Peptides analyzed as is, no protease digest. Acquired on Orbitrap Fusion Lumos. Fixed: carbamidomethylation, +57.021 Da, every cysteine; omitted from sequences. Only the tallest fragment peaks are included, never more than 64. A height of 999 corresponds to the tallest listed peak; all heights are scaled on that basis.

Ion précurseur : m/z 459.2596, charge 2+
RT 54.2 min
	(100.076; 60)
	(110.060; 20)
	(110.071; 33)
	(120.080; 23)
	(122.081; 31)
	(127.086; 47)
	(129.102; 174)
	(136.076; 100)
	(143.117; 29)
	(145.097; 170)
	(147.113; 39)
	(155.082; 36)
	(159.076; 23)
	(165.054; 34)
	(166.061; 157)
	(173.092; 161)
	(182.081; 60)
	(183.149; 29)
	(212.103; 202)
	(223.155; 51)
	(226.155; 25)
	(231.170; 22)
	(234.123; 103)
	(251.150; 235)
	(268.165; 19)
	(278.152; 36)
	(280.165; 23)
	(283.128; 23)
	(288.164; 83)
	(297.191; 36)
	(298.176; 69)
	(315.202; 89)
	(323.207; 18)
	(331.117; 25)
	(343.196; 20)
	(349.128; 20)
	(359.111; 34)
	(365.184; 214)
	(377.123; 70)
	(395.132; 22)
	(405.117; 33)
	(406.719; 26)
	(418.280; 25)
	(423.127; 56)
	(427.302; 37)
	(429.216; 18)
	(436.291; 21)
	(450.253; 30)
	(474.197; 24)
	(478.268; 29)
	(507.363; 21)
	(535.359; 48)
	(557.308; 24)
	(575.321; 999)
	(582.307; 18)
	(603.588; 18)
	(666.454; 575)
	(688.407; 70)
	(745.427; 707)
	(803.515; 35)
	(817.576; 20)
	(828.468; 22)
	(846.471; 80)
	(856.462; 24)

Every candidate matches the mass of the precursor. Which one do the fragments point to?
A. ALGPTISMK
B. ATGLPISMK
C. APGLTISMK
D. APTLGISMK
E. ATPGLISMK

B. Series b and y, matched ions: 5 for A, 11 for B, 5 for C, 5 for D and 7 for E.

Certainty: firm
Peak assignments: 129.102 is y(1)-18, 145.097 is a(2), 147.113 is y(1), 155.082 is b(2)-18, 159.076 is internal TG, 173.092 is b(2), 212.103 is b(3)-18, 268.165 is internal GLP, 278.152 is y(2), 280.165 is internal PIS-18, 288.164 is y(5)^2, 298.176 is internal PIS, 315.202 is a(4), 343.196 is b(4), 365.184 is y(3), 429.216 is internal PISM, 450.253 is prec-18^2, 478.268 is y(4), 557.308 is y(5)-18, 575.321 is y(5), 688.407 is y(6), 745.427 is y(7), 828.468 is y(8)-18, 846.471 is y(8)